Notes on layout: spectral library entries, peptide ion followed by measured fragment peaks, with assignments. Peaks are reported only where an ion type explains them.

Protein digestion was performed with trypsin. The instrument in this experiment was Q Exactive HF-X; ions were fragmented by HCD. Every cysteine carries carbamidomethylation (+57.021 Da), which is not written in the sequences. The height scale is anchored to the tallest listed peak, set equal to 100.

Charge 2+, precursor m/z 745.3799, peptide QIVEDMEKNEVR
175.12: 14 = y_1
214.16: 45 = a_2
224.14: 10 = b_2-H2O
242.15: 24 = b_2
274.19: 19 = y_2
323.21: 5 = b_3-H2O
324.20: 5 = b_3-NH3
341.22: 5 = b_3
344.15: 5 = int(VED)
453.24: 5 = y_7++
510.75: 8 = y_8++
517.28: 9 = y_4
568.27: 5 = b_5-NH3
645.38: 12 = y_5
681.34: 4 = y_11++
736.37: 62 = precursor-H2O++
736.87: 100 = precursor-NH3++
774.42: 12 = y_6
905.46: 14 = y_7
1020.49: 19 = y_8
Probability correct: 0.99

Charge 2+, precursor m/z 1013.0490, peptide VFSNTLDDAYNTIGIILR
120.08: 36 = F immonium
175.12: 35 = y_1
199.18: 29 = int(II-CO)
202.08: 9 = int(SN)
216.10: 18 = int(NT)
219.15: 47 = a_2
227.18: 21 = int(II)
247.15: 40 = b_2
285.12: 18 = int(SNT-H2O)
288.21: 31 = y_2
303.13: 24 = int(SNT)
334.18: 17 = b_3
401.29: 61 = y_3
450.20: 10 = int(FSNT)
514.38: 11 = y_4
531.26: 20 = b_5-H2O
549.27: 16 = b_5
571.40: 89 = y_5
644.35: 11 = b_6-H2O
645.33: 12 = b_6-NH3
684.48: 23 = y_6
785.54: 25 = y_7
899.58: 56 = y_8
1062.65: 61 = y_9
1133.68: 45 = y_10
1248.71: 44 = y_11
1363.74: 100 = y_12
1476.82: 49 = y_13
1577.89: 20 = y_14
1778.94: 15 = y_16
Probability correct: 0.99

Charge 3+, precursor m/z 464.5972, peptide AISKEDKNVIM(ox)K
102.06: 5 = E immonium
129.10: 58 = y_1-H2O
130.09: 11 = y_1-NH3
147.11: 19 = y_1
157.14: 100 = a_2
185.13: 21 = b_2
230.15: 6 = y_2-CH4SO
294.15: 18 = y_2
343.24: 5 = y_3-CH4SO
345.18: 5 = int(SKE)
403.22: 5 = y_10+++
407.24: 9 = y_3
440.92: 7 = y_11+++
442.31: 5 = y_4-CH4SO
458.59: 5 = precursor-H2O+++
460.21: 7 = int(SKED)
506.31: 5 = y_4
529.31: 6 = b_5
560.81: 6 = y_9++
572.33: 35 = y_10-CH4SO++
595.33: 4 = y_10-H2O++
595.82: 13 = y_10-NH3++
604.33: 53 = y_10++
620.35: 7 = y_5
644.34: 4 = b_6
660.87: 6 = y_11++
992.52: 7 = y_8
Probability correct: 0.99

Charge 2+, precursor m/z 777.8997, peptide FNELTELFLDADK
102.06: 3 = E immonium
120.08: 100 = F immonium
129.10: 7 = y_1-H2O
130.09: 3 = y_1-NH3
147.11: 7 = y_1
187.15: 4 = int(LT-CO)
197.13: 3 = int(LT-H2O)
215.14: 8 = int(LT)
226.09: 3 = int(NE-H2O)
231.10: 4 = int(TE)
234.13: 8 = a_2
243.14: 4 = int(EL)
244.10: 13 = int(NE)
244.13: 3 = y_2-H2O
245.10: 20 = b_2-NH3
261.16: 7 = int(LF)
262.12: 55 = b_2
326.17: 3 = int(ELT-H2O)
333.18: 12 = y_3
344.19: 7 = int(ELT)
357.18: 7 = int(NEL)
363.17: 4 = a_3
374.14: 16 = b_3-NH3
391.17: 46 = b_3
448.21: 21 = y_4
487.23: 6 = b_4-NH3
491.26: 3 = int(TELF)
504.25: 5 = b_4
561.29: 16 = y_5
587.29: 3 = b_5-H2O
588.28: 3 = b_5-NH3
708.37: 24 = y_6
821.45: 20 = y_7
932.49: 4 = y_8-H2O
950.49: 18 = y_8
1051.54: 47 = y_9
1164.63: 19 = y_10
1293.68: 14 = y_11
Probability correct: 0.99